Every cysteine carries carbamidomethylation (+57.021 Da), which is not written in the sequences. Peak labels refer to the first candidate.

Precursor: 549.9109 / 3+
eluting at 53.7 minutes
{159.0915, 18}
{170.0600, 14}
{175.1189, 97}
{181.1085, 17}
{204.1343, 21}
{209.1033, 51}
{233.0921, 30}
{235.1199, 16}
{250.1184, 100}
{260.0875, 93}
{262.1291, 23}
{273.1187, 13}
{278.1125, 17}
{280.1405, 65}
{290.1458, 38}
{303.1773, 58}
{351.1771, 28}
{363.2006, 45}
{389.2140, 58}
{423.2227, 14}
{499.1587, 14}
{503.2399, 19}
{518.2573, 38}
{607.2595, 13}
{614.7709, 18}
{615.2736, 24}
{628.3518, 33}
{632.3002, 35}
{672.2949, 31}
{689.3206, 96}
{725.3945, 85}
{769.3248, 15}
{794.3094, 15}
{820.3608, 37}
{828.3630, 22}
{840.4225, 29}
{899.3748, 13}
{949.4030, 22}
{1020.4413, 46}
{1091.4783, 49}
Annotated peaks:
y1	175.1189
internal-AH-28	181.1085
internal-AH	209.1033
a2	250.1184
y2-17	273.1187
b2	278.1125
internal-AAH	280.1405
y2	290.1458
internal-AAHA	351.1771
y3	389.2140
y4	518.2573
y11^2+	614.7709
y5-17	615.2736
y5	632.3002
y6-17	672.2949
y6	689.3206
y7	820.3608
b8	828.3630
y8	949.4030
y9	1020.4413
y10	1091.4783
Ranked matches:
  NYAAHAAEMGNEVDR 0.99
Elemental formula: C67H102N22O25S | Theoretical neutral mass: 1646.7107 Da | Mass error: +0.1 ppm | Explained intensity: 61%

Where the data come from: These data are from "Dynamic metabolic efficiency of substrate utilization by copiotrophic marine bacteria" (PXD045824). Species listed for the study: Alteromonas macleodii and Ruegeria pomeroyi DSS-3. Protein extracts, tryptic digest; trap and C18 Reprosil-Gold nanoLC column, 190 min formic acid/acetonitrile gradient; Orbitrap Fusion, orbitrap MS1 at 240000 resolution, data-dependent ion-trap MS/MS, label-free. Sample conditions: strain: DSS-3; material: cells; medium: glucose + acetate. Digested with trypsin. Spectra from Orbitrap Fusion.